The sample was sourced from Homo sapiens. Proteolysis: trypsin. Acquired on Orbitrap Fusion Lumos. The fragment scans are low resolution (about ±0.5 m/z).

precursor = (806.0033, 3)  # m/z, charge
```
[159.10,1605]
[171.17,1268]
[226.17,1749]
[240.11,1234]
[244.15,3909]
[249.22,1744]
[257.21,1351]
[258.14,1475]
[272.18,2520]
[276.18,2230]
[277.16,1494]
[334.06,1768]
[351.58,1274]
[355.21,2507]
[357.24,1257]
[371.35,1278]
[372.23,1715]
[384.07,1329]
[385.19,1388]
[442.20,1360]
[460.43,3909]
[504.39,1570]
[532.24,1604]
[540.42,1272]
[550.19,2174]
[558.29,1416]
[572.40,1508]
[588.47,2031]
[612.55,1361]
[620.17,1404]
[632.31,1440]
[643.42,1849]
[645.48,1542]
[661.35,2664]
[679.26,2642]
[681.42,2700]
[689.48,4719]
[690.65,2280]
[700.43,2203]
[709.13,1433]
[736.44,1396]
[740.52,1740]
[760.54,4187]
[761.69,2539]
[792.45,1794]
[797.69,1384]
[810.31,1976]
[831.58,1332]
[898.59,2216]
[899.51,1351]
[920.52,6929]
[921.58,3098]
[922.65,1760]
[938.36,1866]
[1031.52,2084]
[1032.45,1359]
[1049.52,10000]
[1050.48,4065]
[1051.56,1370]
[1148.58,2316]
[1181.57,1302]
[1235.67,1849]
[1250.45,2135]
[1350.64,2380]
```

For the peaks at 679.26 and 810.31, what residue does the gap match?
Observed difference: 131.05. Matching residue: methionine (M). Residue mass: 131.04.

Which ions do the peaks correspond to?
ion	m/z
y2 +EK	276.18
y4 +AL	460.43
y5 +Q	588.47
y6 +T	689.48
y7 +A	760.54
y8 +C[Carbamidomethyl]	920.52
y9 +E	1049.52
y10 +V	1148.58
y11 +S	1235.67
y12 +D	1350.64
b3 +ADM[Oxidation]	334.06
b5 +SE	550.19
b6 +E	679.26
b7 +M	810.31
b8 +Q	938.36
b10 +QD	1181.57
y2-H2O	258.14
y3-NH3	372.23
y9-H2O	1031.52
b5-H2O	532.24
b11-H2O	1250.45
a2	159.10
y6 13C	690.65
y7 13C	761.69
y8 13C	921.58
y9-H2O 13C	1032.45
y9 13C	1050.48

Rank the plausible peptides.
ADM[Oxidation]SEEMQQDSVEC[Carbamidomethyl]ATQALEK
Probability correct: 0.99

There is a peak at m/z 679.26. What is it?
The peak at m/z 679.26 is b6: the first 6 residues (ADMSEE), charge 1+.

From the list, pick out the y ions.
y2, y4, y5, y6, y7, y8, y9, y10, y11 and y12.

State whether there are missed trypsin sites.
No.